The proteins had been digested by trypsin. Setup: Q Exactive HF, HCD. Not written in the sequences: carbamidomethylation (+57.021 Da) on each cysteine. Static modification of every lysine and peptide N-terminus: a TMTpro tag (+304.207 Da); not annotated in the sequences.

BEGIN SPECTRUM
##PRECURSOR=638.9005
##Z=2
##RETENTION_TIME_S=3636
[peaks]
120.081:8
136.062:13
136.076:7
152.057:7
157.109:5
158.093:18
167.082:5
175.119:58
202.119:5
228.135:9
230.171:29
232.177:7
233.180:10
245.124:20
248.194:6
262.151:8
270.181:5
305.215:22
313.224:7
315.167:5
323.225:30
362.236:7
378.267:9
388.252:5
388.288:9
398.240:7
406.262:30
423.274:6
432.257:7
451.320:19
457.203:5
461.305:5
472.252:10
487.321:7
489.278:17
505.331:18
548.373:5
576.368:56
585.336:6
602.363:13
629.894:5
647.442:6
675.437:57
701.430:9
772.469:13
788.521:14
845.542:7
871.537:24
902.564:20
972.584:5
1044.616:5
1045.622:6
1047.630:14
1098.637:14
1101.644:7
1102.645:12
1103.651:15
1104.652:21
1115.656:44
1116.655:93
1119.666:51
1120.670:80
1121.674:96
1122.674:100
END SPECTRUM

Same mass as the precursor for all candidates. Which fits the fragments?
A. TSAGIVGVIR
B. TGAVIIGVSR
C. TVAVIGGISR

TVAVIGGISR, candidate C. Number of matched b and y ions: 3 for A, 4 for B and 15 for C.

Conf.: 99%
Explained peaks:
  175.119 y1+
  262.151 y2+
  432.257 y4+
  489.278 y5+
  602.363 y6+
  701.430 y7+
  772.469 y8+
  871.537 y9+
  406.262 b1+
  505.331 b2+
  576.368 b3+
  675.437 b4+
  788.521 b5+
  845.542 b6+
  902.564 b7+
  157.109 y1-H2O+
  158.093 y1-NH3+
  245.124 y2-NH3+
  472.252 y5-NH3+
  585.336 y6-NH3+
  487.321 b2-H2O+
  378.267 a1+
  548.373 a3+
  647.442 a4+
  629.894 parent-H2O++
  228.135 int IGG
  270.181 int VAV
  315.167 int GGIS
  305.215 tag ion